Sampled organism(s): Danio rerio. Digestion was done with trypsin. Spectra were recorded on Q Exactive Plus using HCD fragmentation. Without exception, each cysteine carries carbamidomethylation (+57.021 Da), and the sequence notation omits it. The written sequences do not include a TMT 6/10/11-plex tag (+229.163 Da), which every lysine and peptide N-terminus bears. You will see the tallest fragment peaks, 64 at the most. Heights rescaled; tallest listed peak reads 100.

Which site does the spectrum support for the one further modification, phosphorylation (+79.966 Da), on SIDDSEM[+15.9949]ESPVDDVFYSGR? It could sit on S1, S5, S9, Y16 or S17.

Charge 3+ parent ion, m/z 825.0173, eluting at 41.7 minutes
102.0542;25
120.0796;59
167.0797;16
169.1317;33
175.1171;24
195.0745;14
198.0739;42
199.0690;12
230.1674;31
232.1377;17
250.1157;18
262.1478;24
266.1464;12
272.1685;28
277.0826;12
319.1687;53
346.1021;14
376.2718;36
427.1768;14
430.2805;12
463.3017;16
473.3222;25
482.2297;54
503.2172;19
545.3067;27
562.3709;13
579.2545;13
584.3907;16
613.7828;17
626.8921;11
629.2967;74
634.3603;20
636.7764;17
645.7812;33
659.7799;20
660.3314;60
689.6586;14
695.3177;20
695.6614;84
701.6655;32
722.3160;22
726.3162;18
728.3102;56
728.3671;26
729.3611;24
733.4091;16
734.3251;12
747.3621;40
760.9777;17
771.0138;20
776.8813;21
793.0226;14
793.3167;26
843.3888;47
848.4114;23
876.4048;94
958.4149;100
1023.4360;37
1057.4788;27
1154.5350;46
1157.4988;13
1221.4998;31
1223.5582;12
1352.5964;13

The modification is assigned to S9: SIDDSEM[+15.9949]ES[+79.9663]PVDDVFYSGR. Placement on S9 fits b5 at 747.3621, b6 at 876.4048 and b7 at 1023.4360; placement on S5 does not. Ion evidence (y4 at 482.2297, y5 at 629.2967 and y8 at 958.4149) fits S9, not Y16. Compatible with b4 at 660.3314, b5 at 747.3621 and b6 at 876.4048: S9. Not compatible: S1.

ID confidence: 0.99
Marked peaks: 175.1171 [y1], 232.1377 [y2], 319.1687 [y3], 482.2297 [y4], 629.2967 [y5], 728.3671 [y6], 843.3888 [y7], 958.4149 [y8], 1057.4788 [y9], 1154.5350 [y10], 430.2805 [b2], 545.3067 [b3], 660.3314 [b4], 747.3621 [b5], 876.4048 [b6], 1023.4360 [b7], 1223.5582 [y11-H3PO4], 1352.5964 [y12-H3PO4], 1221.4998 [b9-H3PO4], 848.4114 [a6], 277.0826 [int(EM[+15.9949])], 427.1768 [int(PVDD)], 102.0542 [immonium E], 120.0796 [immonium F], 230.1674 [cleaved tag]